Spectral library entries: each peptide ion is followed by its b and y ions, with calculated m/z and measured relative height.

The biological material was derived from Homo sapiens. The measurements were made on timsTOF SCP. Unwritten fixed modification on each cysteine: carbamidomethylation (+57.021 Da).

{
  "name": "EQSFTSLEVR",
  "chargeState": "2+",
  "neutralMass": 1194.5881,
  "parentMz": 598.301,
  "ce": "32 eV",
  "mz": [258.108, 274.187, 403.230, 516.314, 603.346, 704.394, 851.462, 938.494],
  "intensity": [634, 301, 621, 672, 980, 999, 563, 762],
  "annotation": ["b2", "y2", "y3", "y4", "y5", "y6", "y7", "y8"]
}

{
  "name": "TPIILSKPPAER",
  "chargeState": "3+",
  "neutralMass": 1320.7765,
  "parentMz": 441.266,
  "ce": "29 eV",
  "mz": [285.156, 304.162, 312.192, 375.199, 392.719, 425.276, 449.261, 472.251, 505.803, 538.360, 562.345, 569.304, 610.872, 625.392, 697.399, 784.431, 897.515, 1010.599],
  "intensity": [255, 221, 174, 161, 518, 523, 232, 999, 219, 156, 278, 622, 270, 114, 180, 226, 247, 294],
  "annotation": ["y5^2", "y2", "b3", "y3", "y7^2", "b4", "y8^2", "y4", "y9^2", "b5", "y10^2", "y5", "y11^2", "b6", "y6", "y7", "y8", "y9"]
}

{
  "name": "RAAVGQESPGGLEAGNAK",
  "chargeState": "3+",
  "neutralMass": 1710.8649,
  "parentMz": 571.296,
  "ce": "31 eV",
  "mz": [228.146, 299.183, 332.193, 389.214, 398.251, 400.206, 448.733, 455.272, 457.241, 460.251, 500.757, 562.296, 583.331, 589.294, 626.818, 702.378, 712.374, 759.400, 783.387, 799.406, 816.421, 913.474, 953.480, 1000.506, 1010.501],
  "intensity": [255, 228, 298, 245, 257, 322, 250, 228, 999, 402, 349, 150, 461, 303, 143, 242, 337, 194, 225, 257, 129, 281, 158, 99, 49],
  "annotation": ["b2", "b3", "y3", "y4", "b4", "b8^2", "b9^2", "b5", "y10^2", "y5", "y11^2", "b12^2", "b6", "y6", "b13^2", "y7", "b7", "y8", "b17^2", "b8", "y9", "y10", "b10", "y11", "b11"]
}

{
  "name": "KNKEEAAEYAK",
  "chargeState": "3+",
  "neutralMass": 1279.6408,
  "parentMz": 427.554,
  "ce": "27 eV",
  "mz": [243.145, 326.669, 371.240, 381.213, 450.725, 500.283, 510.256, 519.759, 532.256, 576.780, 581.293, 629.325, 652.330, 700.362, 771.400, 781.373, 900.442, 910.415, 1063.505],
  "intensity": [466, 871, 628, 607, 729, 472, 776, 999, 547, 189, 668, 567, 682, 412, 398, 466, 918, 344, 425],
  "annotation": ["b2", "y6^2", "b3", "y3", "b8^2", "b4", "y4", "y9^2", "b9^2", "y10^2", "y5", "b5", "y6", "b6", "b7", "y7", "b8", "y8", "b9"]
}

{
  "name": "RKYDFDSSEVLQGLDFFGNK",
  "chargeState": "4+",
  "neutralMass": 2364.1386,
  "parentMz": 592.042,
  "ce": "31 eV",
  "mz": [261.156, 318.177, 448.267, 456.714, 465.246, 500.230, 513.256, 563.294, 564.751, 612.314, 614.286, 710.362, 727.341, 763.368, 825.389, 840.425, 897.446, 912.421, 999.453, 1025.505, 1128.496, 1227.564],
  "intensity": [483, 999, 884, 549, 737, 811, 893, 426, 941, 802, 925, 532, 835, 500, 811, 663, 737, 295, 639, 213, 655, 385],
  "annotation": ["y2", "y3", "b3", "b7^2", "y4", "b8^2", "y9^2", "b4", "b9^2", "y5", "b10^2", "b5", "y6", "b13^2", "b6", "y7", "y8", "b7", "b8", "y9", "b9", "b10"]
}

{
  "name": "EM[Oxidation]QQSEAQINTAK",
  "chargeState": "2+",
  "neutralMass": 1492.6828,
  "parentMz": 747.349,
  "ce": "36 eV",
  "mz": [319.198, 405.144, 433.241, 546.325, 674.383, 745.420, 749.277, 961.495, 1089.553, 1217.612],
  "intensity": [770, 409, 126, 788, 704, 999, 54, 337, 295, 259],
  "annotation": ["y3", "b3", "y4", "y5", "y6", "y7", "b6", "y9", "y10", "y11"]
}

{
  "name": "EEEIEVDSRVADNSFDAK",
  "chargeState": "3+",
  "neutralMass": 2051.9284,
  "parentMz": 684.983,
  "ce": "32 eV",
  "mz": [218.150, 388.135, 480.245, 567.277, 605.297, 630.262, 662.810, 681.320, 712.344, 776.866, 796.347, 833.408, 844.357, 897.929],
  "intensity": [356, 999, 545, 220, 605, 462, 605, 469, 969, 772, 643, 431, 363, 726],
  "annotation": ["y2", "b3", "y4", "y5", "y11^2", "b5", "y12^2", "y6", "y13^2", "y14^2", "y7", "y15^2", "b7", "y16^2"]
}

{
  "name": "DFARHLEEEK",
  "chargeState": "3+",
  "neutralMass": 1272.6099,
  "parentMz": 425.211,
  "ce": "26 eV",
  "mz": [263.103, 276.155, 314.154, 324.166, 370.696, 392.695, 405.198, 435.217, 470.746, 490.241, 499.738, 506.265, 534.241, 564.259, 579.799, 627.300, 647.325, 740.384, 784.384, 869.426, 998.469],
  "intensity": [294, 344, 425, 475, 294, 361, 618, 819, 61, 285, 280, 326, 268, 309, 443, 999, 323, 201, 35, 160, 230],
  "annotation": ["b2", "y2", "b5^2", "y5^2", "b6^2", "y6^2", "y3", "b7^2", "y7^2", "b4", "b8^2", "y8^2", "y4", "b9^2", "y9^2", "b5", "y5", "b6", "y6", "b7", "b8"]
}